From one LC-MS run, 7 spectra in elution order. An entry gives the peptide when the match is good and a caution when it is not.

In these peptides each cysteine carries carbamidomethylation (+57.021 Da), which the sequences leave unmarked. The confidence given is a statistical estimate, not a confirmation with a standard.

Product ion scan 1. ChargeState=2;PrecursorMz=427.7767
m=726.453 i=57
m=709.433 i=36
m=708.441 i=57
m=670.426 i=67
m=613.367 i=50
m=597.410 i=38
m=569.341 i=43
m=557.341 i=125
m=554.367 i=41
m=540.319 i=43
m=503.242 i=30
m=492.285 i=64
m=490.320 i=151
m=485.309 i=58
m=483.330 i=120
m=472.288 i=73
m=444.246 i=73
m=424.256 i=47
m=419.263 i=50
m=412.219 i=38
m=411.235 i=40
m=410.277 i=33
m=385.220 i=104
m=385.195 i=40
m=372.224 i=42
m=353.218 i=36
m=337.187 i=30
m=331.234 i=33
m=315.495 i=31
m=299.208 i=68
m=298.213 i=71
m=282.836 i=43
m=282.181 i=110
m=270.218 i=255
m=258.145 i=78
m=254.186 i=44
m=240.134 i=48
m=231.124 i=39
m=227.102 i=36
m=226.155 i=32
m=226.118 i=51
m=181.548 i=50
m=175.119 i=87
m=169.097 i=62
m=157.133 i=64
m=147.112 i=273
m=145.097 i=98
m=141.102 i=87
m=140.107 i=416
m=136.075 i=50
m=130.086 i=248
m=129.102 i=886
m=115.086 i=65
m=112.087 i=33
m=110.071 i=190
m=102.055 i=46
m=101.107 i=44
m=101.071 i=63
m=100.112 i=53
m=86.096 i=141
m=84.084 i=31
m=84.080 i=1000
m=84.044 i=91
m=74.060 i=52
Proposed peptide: K[Propionyl]LKGPQK (90%)
Modifications: propionylation on K1 | Mass error: +0.4 ppm | Source protein: 6-phosphogluconate dehydrogenase, decarboxylating (PGD, P52209) | Precursor neutral mass: 853.539 Da
Peak annotations: 84.044 = immonium Q-17; 84.080 = immonium K-17; 86.096 = immonium L/I; 101.071 = immonium Q; 101.107 = immonium K; 129.102 = y1-18; 130.086 = y1-17; 147.112 = y1; 157.133 = a1; 258.145 = y2-17; 270.218 = a2; 282.181 = b5-17^2; 298.213 = b2; 299.208 = int(LKG); 372.224 = y3; 411.235 = y4-18; 412.219 = y4-17; 419.263 = precursor-17^2; 483.330 = b4; 540.319 = y5-17; 557.341 = y5; 670.426 = y6; 708.441 = b6

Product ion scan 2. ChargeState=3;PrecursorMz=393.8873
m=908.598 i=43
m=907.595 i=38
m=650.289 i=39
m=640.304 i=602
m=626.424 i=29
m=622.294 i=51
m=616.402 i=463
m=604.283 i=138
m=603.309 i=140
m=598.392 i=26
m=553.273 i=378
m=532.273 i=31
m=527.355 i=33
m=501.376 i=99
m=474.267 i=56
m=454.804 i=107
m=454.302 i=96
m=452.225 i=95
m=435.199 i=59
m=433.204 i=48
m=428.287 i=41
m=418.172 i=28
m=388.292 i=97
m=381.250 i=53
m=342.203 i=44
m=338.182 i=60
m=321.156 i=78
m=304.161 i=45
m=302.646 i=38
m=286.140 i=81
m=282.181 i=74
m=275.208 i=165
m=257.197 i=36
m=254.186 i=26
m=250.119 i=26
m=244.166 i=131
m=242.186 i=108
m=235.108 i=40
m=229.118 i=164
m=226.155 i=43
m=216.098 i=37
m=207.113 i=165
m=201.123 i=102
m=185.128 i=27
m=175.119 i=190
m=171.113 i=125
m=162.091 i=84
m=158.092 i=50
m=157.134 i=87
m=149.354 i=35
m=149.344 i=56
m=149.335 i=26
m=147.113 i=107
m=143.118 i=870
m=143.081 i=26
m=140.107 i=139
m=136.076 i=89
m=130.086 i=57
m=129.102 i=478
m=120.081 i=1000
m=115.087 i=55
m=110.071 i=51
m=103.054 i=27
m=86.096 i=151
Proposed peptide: AK[Propionyl]HLAAVEER (35%)
Precursor neutral mass: 1178.640 Da
Peak annotations: 86.096 = immonium L/I; 110.071 = immonium H; 158.092 = y1-17; 175.119 = y1; 304.161 = y2; 433.204 = y3; 532.273 = y4; 603.309 = y5

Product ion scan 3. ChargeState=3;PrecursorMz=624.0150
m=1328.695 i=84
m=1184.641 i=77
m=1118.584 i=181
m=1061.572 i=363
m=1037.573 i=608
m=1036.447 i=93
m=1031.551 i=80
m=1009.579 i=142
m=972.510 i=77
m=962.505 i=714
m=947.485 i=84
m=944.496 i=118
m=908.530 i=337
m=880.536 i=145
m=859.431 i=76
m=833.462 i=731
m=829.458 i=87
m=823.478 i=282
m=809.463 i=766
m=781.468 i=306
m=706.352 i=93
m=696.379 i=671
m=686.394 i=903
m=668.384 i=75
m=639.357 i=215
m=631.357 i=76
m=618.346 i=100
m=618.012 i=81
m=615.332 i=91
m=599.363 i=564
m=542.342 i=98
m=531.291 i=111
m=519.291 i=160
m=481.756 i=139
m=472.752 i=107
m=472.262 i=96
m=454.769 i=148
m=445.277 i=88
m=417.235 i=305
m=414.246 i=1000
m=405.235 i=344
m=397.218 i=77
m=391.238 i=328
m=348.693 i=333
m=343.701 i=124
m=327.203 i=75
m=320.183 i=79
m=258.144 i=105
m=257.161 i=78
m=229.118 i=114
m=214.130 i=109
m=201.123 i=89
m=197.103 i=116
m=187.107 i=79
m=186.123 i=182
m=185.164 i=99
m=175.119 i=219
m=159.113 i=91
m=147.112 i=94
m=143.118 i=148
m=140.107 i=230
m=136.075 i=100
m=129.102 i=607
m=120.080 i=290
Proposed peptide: GRPSGK[Propionyl]GIVEFSGKPAAR (90%)
Modifications: propionylation on K6 | Mass error: +0.6 ppm | Source protein: Non-POU domain-containing octamer-binding protein (NONO, Q15233) | Precursor neutral mass: 1869.023 Da
Peak annotations: 120.080 = immonium F; 175.119 = y1; 186.123 = int(GK); 197.103 = b2-17; 201.123 = int(VE-28); 214.130 = b2; 229.118 = int(VE); 320.183 = b6^2; 343.701 = y7^2; 348.693 = b7^2; 397.218 = y4-17; 405.235 = b8^2; 414.246 = y4; 417.235 = y8^2; 454.769 = b9^2; 472.752 = y9-18^2; 481.756 = y9^2; 519.291 = b10^2; 531.291 = y10^2; 542.342 = y5; 599.363 = y6; 618.012 = precursor-18^3; 618.346 = precursor-18^3 isotope; 639.357 = b6; 668.384 = y7-18; 686.394 = y7; 696.379 = b7; 781.468 = a8; 809.463 = b8; 833.462 = y8; 880.536 = a9; 908.530 = b9; 944.496 = y9-18; 962.505 = y9; 1009.579 = a10; 1037.573 = b10; 1061.572 = y10; 1184.641 = b11; 1328.695 = b13

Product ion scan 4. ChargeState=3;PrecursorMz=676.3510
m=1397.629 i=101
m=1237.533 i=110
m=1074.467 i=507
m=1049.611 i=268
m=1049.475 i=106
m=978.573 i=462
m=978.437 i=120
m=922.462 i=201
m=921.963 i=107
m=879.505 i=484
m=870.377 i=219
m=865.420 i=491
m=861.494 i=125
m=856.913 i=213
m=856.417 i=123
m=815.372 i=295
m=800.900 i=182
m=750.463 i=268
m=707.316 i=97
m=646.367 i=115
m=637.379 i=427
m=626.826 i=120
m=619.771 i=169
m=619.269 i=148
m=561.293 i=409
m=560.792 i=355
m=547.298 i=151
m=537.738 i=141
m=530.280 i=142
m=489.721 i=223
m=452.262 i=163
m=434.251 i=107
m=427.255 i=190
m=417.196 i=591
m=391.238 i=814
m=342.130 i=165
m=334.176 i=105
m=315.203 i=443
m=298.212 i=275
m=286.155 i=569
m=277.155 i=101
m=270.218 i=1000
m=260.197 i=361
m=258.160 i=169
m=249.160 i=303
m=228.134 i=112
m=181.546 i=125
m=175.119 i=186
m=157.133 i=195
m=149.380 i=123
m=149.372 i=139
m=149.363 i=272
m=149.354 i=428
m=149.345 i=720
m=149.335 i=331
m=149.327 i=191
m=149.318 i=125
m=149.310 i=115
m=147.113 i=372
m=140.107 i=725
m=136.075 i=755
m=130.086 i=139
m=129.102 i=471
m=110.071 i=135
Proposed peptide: K[Propionyl]LENCNYAVELGKHPAK (80%) or [Propionyl]-KLENCNYAVELGKHPAK (10%)
Localization is not certain.
Source protein: Plastin-3 (PLS3, P13797) | Precursor neutral mass: 2026.031 Da
Peak annotations, assuming the first: 110.071 = immonium H; 129.102 = y1-18; 130.086 = y1-17; 136.075 = immonium Y; 147.113 = y1; 157.133 = a1; 270.218 = a2; 298.212 = b2; 315.203 = y3; 334.176 = int(YAV); 427.255 = b3; 434.251 = y4-18; 452.262 = y4; 489.721 = b7^2; 637.379 = y6; 750.463 = y7; 800.900 = y14^2; 815.372 = b6; 856.417 = y15-18^2; 856.913 = y15-18^2 isotope; 861.494 = y8-18; 865.420 = y15^2; 879.505 = y8; 921.963 = y16^2; 922.462 = y16^2 isotope; 978.437 = b7; 978.573 = y9; 1049.475 = b8; 1049.611 = y10

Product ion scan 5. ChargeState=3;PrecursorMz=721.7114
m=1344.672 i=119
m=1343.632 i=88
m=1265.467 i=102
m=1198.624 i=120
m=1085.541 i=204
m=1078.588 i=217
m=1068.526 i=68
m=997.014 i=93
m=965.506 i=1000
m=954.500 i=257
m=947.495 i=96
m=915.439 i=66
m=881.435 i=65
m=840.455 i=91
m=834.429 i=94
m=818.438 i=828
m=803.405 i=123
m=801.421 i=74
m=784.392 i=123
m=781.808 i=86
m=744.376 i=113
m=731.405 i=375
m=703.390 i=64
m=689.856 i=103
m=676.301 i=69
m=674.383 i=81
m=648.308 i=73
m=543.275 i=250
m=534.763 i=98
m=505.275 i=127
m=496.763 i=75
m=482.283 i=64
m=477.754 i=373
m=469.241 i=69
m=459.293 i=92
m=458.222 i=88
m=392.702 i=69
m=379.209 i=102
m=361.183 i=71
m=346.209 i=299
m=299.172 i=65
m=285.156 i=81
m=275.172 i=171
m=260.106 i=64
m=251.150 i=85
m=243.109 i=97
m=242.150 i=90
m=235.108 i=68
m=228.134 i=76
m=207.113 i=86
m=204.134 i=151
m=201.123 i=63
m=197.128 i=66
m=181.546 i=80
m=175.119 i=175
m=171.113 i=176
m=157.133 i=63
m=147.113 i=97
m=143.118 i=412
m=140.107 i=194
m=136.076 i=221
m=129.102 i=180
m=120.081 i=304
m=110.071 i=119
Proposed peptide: AVNQDKK[Propionyl]NMLFSGTNIAAGK (80%) or AVNQDK[Propionyl]KNMLFSGTNIAAGK (5%)
Localization is not certain.
Precursor neutral mass: 2162.112 Da
Peak annotations, assuming the first: 120.081 = immonium F; 129.102 = y1-18; 143.118 = a2; 147.113 = y1; 171.113 = b2; 204.134 = y2; 207.113 = int(FS-28); 228.134 = int(NI); 235.108 = int(FS); 243.109 = int(NQ); 275.172 = y3; 285.156 = b3; 299.172 = int(K[Propionyl]N); 346.209 = y4; 459.293 = y5; 469.241 = b8-17^2; 477.754 = b8^2; 534.763 = b9-17^2; 543.275 = b9^2; 674.383 = y7; 731.405 = y8; 818.438 = y9; 840.455 = b7; 947.495 = y10-18; 954.500 = b8; 965.506 = y10; 997.014 = y18^2; 1078.588 = y11; 1085.541 = b9; 1198.624 = b10

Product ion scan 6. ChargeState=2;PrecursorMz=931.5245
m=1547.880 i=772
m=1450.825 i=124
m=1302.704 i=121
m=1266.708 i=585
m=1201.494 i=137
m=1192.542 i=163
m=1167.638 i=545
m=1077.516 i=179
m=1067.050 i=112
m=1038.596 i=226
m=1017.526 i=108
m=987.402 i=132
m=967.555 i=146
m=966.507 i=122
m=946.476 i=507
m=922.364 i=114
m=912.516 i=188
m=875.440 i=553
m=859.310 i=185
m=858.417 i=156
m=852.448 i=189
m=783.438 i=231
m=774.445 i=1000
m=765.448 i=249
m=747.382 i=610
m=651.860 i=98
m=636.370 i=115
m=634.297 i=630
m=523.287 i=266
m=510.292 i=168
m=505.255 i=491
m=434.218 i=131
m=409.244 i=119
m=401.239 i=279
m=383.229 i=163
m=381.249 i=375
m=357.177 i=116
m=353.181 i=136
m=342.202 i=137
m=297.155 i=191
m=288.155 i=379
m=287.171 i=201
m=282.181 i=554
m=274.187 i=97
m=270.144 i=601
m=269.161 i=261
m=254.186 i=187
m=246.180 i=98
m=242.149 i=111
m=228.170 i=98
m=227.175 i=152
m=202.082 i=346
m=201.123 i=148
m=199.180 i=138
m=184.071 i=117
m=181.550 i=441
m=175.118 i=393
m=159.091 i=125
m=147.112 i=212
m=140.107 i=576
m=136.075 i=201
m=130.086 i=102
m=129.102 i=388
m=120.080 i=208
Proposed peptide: GGSLPK[Propionyl]VEAK[Propionyl]FINYVK (90%)
Modifications: propionylation on K6 and propionylation on K10 | Mass error: -0.3 ppm | Source protein: Nucleophosmin (NPM1, P06748) | Precursor neutral mass: 1861.034 Da
Peak annotations: 120.080 = immonium F; 129.102 = y1-18; 130.086 = y1-17; 136.075 = immonium Y; 147.112 = y1; 184.071 = b3-18; 202.082 = b3; 228.170 = y2-18; 246.180 = y2; 297.155 = b4-18; 381.249 = int(PK[Propionyl]V); 409.244 = y3; 510.292 = int(PK[Propionyl]VE); 523.287 = y4; 636.370 = y5; 765.448 = int(PK[Propionyl]VEAK[Propionyl]); 774.445 = y12^2; 783.438 = y6; 967.555 = y7; 1038.596 = y8; 1167.638 = y9; 1266.708 = y10; 1450.825 = y11; 1547.880 = y12

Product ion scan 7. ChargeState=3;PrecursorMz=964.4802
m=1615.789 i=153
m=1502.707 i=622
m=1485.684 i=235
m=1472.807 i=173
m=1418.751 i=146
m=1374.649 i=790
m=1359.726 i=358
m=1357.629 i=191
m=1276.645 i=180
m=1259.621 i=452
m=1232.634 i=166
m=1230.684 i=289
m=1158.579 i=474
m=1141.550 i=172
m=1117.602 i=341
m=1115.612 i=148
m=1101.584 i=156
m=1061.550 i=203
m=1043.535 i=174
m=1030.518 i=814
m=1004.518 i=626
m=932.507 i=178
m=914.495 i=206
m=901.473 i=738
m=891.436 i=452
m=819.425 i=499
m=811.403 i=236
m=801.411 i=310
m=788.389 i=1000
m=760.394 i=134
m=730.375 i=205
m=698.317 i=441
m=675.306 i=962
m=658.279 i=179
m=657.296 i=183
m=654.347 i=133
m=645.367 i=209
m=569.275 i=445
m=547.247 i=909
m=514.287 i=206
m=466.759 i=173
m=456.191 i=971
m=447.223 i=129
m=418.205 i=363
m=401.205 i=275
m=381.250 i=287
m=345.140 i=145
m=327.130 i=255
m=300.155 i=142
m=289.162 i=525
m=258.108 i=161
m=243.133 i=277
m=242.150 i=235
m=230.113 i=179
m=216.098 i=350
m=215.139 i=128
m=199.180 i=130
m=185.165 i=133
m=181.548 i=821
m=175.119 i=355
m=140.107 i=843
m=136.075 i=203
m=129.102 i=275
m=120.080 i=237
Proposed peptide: LTK[Propionyl]DFSALESQLQDTQELLQEENR (90%)
Modifications: propionylation on K3 | Mass error: -0.3 ppm | Source protein: Myosin-9 (MYH9, P35579) | Precursor neutral mass: 2890.419 Da
Peak annotations: 120.080 = immonium F; 175.119 = y1; 215.139 = b2; 216.098 = int(SQ); 230.113 = int(TQ); 242.150 = int(QL); 243.133 = int(LE); 258.108 = int(QE); 289.162 = y2; 300.155 = int(K[Propionyl]D); 327.130 = int(ESQ-18); 345.140 = int(ESQ); 381.250 = b3-18; 401.205 = int(TK[Propionyl]D); 418.205 = y3; 447.223 = int(K[Propionyl]DF); 466.759 = b8^2; 514.287 = b4; 547.247 = y4; 657.296 = y5-18; 658.279 = y5-17; 675.306 = y5; 730.375 = b6-18; 788.389 = y6; 801.411 = b7-18; 819.425 = b7; 901.473 = y7; 914.495 = b8-18; 932.507 = b8; 1030.518 = y8; 1043.535 = b9-18; 1061.550 = b9; 1141.550 = y9-17; 1158.579 = y9; 1259.621 = y10; 1276.645 = b11; 1357.629 = y11-17; 1374.649 = y11; 1485.684 = y12-17; 1502.707 = y12; 1615.789 = y13

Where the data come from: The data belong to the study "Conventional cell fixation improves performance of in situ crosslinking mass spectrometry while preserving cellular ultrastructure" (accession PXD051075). Species in the dataset: Escherichia coli and Homo sapiens. The study tests whether pre-fixing cells with 4% formaldehyde, optionally followed by Triton X-100 permeabilization, preserves cell structure and improves in situ protein labeling and crosslinking for crosslinking mass spectrometry. These runs are monovalent NHS-ester labeling experiments in A549 lung carcinoma cells, comparing live cells with formaldehyde-fixed and fixed plus permeabilized cells, to measure the percent of the proteome labeled. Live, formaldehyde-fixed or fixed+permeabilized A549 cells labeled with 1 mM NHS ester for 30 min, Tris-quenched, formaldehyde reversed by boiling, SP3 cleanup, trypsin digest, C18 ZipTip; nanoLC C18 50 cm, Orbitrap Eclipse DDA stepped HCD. Sample details: strain: A549; material: cells; treatment: no fixation; dose: 1 mM labeling reagent; time: 30 min labeling; medium: Ham's F-12K with 10% FBS. Digestion protease: trypsin. Spectra were acquired by HCD fragmentation; the instrument was Orbitrap Eclipse.